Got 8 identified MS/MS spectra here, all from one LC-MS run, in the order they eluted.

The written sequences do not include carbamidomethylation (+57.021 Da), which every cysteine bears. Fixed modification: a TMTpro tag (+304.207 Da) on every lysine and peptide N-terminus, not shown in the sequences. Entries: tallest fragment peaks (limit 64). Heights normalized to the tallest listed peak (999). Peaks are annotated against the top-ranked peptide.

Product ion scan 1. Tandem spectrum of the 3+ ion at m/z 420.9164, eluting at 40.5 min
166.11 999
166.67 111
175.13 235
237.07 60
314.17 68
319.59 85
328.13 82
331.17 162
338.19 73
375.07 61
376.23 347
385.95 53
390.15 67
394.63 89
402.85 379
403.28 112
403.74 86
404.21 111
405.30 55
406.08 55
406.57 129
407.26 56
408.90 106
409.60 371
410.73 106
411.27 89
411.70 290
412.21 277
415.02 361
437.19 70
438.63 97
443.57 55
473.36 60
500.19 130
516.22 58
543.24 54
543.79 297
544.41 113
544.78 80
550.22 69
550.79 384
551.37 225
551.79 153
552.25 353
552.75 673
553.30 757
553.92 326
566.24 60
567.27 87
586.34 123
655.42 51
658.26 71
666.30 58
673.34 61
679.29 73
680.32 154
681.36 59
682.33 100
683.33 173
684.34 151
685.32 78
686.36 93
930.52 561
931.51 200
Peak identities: y1 +R = 175.13, y2 +R = 331.17, y2^2+ = 166.11, y6^2+ = 338.19, y7^2+ +L = 394.63, b1 +A = 376.23, b2 +P = 473.36, b3 +L = 586.34, b4 +S = 673.34, b7 +AAD = 930.52, b8^2+ +R = 543.79, y2-NH3 = 314.17, y4-NH3 = 500.19, y6-NH3 = 658.26, b4-H2O = 655.42, p-H2O^3+ = 415.02, b7 isotope = 931.51
Top hit: APLSAADRR [0.99]

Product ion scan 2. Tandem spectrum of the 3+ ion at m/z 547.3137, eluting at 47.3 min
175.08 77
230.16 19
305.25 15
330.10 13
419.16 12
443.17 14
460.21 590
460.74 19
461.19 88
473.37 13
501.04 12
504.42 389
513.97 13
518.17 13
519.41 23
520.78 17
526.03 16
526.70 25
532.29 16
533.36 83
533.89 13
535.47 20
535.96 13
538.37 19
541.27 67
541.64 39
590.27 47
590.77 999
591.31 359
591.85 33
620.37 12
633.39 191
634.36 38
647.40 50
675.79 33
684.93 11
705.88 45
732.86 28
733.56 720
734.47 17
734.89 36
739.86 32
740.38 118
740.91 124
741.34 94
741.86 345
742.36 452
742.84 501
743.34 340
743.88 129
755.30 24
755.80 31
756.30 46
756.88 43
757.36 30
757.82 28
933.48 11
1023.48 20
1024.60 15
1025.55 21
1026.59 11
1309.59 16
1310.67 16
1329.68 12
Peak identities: y1 +R = 175.08, y4 +LGD = 460.21, y6^2+ +KD = 504.42, b3 +NVD = 633.39, b4^2+ +K = 533.36, b5^2+ +D = 590.77, b6^2+ +L = 647.40, b7^2+ +G = 675.79, b8^2+ +D = 733.56, b3 isotope = 634.36
Top hit: NVDKDLGDR [0.99]

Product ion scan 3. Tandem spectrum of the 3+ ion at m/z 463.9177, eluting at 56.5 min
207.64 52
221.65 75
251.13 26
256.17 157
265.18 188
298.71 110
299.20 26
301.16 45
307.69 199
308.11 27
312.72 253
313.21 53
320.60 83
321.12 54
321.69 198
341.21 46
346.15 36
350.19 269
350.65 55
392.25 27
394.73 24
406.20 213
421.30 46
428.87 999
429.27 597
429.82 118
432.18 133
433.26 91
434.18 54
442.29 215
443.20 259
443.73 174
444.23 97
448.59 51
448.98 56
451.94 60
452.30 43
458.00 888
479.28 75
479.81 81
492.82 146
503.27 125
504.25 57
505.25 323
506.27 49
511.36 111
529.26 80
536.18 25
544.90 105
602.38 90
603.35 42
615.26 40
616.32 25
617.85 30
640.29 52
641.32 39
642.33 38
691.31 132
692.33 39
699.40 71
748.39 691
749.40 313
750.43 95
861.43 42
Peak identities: y3 +CAR = 406.20, y4 +V = 505.25, y5 +W = 691.31, y5^2+ = 346.15, y6 +G = 748.39, y7 +L = 861.43, b1 +H = 442.29, b1^2+ = 221.65, b2 +S = 529.26, b2^2+ = 265.18, b3^2+ +L = 321.69, b4 +G = 699.40, b4^2+ = 350.19, b5^2+ +W = 443.20, b6^2+ +V = 492.82, b2-H2O = 511.36, p-H2O^3+ = 458.00, y4 isotope = 506.27, y5 isotope = 692.33, y6 isotope = 749.40
Top hit: HSLGWVCAR [0.99]

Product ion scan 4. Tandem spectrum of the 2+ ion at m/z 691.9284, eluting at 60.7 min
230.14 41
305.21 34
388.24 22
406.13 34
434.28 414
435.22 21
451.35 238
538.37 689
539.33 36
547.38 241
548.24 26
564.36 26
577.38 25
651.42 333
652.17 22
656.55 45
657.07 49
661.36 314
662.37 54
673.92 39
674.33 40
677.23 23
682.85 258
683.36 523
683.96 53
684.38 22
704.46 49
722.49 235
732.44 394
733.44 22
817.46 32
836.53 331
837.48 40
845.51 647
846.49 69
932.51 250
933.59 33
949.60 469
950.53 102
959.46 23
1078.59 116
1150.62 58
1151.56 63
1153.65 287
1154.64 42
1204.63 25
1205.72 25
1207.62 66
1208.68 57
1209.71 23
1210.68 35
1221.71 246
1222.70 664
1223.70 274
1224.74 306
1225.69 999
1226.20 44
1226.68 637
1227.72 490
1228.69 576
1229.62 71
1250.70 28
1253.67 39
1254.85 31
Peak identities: y1 +K = 451.35, y2 +S = 538.37, y3 +I = 651.42, y4 +A = 722.49, y5 +N = 836.53, y6 +L = 949.60, b1 +E = 434.28, b2 +L = 547.38, b3 +N = 661.36, b4 +A = 732.44, b5 +I = 845.51, b6 +S = 932.51, p-H2O^2+ = 683.36, b1 isotope = 435.22, y2 isotope = 539.33, b2 isotope = 548.24, b3 isotope = 662.37, b4 isotope = 733.44, y5 isotope = 837.48, b5 isotope = 846.49, b6 isotope = 933.59, y6 isotope = 950.53
Top hit: ELNAISK [0.99]

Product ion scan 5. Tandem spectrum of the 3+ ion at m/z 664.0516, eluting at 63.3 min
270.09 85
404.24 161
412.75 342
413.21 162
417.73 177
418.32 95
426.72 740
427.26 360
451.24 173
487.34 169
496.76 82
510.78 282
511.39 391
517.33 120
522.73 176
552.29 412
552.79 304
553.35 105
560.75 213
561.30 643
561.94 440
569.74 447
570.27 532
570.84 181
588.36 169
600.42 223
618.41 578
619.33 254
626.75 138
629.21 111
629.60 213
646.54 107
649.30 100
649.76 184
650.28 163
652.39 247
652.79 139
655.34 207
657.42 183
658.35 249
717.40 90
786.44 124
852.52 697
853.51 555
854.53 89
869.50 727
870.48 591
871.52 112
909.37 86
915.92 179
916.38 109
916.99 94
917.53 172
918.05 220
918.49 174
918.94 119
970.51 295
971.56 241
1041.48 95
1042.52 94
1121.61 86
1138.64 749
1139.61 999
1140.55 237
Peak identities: y5 = 487.34, y7 +AV = 657.42, y9 +PD = 869.50, y10 +T = 970.51, y11 +A = 1041.48, y12 +P = 1138.64, y12^2+ = 570.27, b1 +V = 404.24, b2 +L = 517.33, b3 +T = 618.41, b5 +PH = 852.52, b5^2+ = 426.72, b7^2+ +PA = 510.78, b8^2+ +T = 561.30, b3-H2O = 600.42, b8-H2O^2+ = 552.29, b8 or y12-NH3 = 1121.61, b3 isotope = 619.33
Top hit: VLTPHPATPDAVVGGVR [0.99]

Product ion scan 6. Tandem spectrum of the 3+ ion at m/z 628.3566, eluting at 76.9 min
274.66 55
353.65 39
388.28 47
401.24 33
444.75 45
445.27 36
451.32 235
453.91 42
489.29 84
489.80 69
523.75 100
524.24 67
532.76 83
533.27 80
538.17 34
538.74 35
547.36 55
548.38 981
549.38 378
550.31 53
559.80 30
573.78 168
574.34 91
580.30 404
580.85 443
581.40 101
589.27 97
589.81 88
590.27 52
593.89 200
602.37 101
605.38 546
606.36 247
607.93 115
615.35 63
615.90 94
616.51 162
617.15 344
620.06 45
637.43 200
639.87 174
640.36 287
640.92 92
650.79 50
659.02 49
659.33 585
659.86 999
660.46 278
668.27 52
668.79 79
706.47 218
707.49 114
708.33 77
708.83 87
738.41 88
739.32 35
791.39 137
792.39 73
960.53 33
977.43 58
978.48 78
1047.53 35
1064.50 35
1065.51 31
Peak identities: y1 +K = 451.32, y2 +P = 548.38, y3 +G = 605.38, y4 +T = 706.47, y6^2+ +SL = 453.91, b6 = 791.39, b7 +W = 977.43, b7^2+ = 489.29, b8 +S = 1064.50, b8^2+ = 532.76, b9^2+ +L = 589.27, b10^2+ +T = 639.87, y9-H2O^2+ = 615.90, b8-H2O^2+ = 523.75, b9-H2O^2+ = 580.30, b11-H2O^2+ = 659.33, y2 isotope = 549.38, y3 isotope = 606.36, y4 isotope = 707.49, b6 isotope = 792.39
Top hit: DGASGVWSLTGPK [0.99]

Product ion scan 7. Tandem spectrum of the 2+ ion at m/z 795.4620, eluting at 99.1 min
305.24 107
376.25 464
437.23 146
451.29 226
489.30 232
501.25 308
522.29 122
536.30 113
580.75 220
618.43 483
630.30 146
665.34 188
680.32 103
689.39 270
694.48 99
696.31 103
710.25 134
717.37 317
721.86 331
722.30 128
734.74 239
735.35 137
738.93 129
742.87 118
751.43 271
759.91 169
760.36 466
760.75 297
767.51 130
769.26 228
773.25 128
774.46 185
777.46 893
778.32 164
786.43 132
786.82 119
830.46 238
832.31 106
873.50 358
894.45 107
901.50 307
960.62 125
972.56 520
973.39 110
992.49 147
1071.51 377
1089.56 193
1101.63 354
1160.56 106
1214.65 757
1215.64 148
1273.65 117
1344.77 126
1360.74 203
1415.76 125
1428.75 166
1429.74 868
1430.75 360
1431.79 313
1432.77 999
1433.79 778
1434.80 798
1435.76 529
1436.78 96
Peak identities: y5 = 501.25, y6 +E = 630.30, y7 +S = 717.37, y8 +I = 830.46, y9 +A = 901.50, y9^2+ = 451.29, y10 +A = 972.56, y11 +E = 1101.63, y12 +L = 1214.65, b1 +A = 376.25, b2 +L = 489.30, b3 +E = 618.43, b4 +A = 689.39, b5 +A = 760.36, b6 +I = 873.50, b7 +S = 960.62, b8 +E = 1089.56, b9 +A = 1160.56, b10 +L = 1273.65, b11 +A = 1344.77, b12 +A = 1415.76, p-H2O^2+ = 786.43, y10 isotope = 973.39, y12 isotope = 1215.64
Top hit: ALEAAISEALAAR [0.99]

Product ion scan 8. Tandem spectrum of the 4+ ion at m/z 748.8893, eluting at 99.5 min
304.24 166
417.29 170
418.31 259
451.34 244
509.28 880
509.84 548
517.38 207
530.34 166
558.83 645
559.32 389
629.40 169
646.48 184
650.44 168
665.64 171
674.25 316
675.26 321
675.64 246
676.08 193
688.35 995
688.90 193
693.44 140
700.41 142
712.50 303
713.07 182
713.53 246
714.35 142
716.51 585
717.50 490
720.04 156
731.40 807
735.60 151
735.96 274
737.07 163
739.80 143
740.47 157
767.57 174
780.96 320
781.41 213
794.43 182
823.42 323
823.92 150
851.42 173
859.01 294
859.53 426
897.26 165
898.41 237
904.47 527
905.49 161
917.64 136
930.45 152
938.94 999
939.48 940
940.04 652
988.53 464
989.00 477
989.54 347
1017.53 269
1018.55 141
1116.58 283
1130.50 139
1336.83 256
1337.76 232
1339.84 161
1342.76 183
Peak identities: y2 +ER = 304.24, y3 +L = 417.29, y4 +L = 530.34, y5 +W = 716.51, y16^2+ = 823.42, y18^2+ +CA = 938.94, y19^2+ +V = 988.53, b6 = 904.47, b7 +L = 1017.53, b8 +V = 1116.58, b13^2+ = 780.96, y17^2+ or b15-H2O^2+ = 859.01, b6 isotope = 905.49, b7 isotope = 1018.55
Top hit: VVDDGNLVCAGGVSSGIDGSLWLLER [0.90]

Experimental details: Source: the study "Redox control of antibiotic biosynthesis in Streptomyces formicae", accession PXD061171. The sample was sourced from Streptomyces formicae. Conditions of this sample: material: whole-cell biomass; medium: SFM agar; time: 5 days growth. Protease for the digest: trypsin. Fragment spectra were generated by CID and measured on Orbitrap Eclipse. The fragment scans are low resolution (about ±0.5 m/z).